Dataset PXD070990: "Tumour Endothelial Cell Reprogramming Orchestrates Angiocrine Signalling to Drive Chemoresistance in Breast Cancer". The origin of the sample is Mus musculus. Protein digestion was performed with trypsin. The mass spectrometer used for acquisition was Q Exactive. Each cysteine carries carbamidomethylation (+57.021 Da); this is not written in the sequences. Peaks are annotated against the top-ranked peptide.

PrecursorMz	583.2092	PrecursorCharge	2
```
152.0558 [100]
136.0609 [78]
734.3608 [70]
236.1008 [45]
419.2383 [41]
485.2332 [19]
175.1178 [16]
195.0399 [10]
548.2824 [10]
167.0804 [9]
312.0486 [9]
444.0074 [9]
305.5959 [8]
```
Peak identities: b2-H3PO4 167.08 | y1 175.12 | y3 419.24 | y4 548.28 | y5 734.36
Likeliest peptide: S(+79.97)PS(+79.97)WEPFR (prob. 0.99)
Precursor mass error: -0.3 ppm | Matched intensity: 35% | Cleavages seen: 4 of 7 | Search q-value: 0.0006 | Source protein: Heat shock protein beta-1 (Hspb1, P14602) | Protein positions: 13-20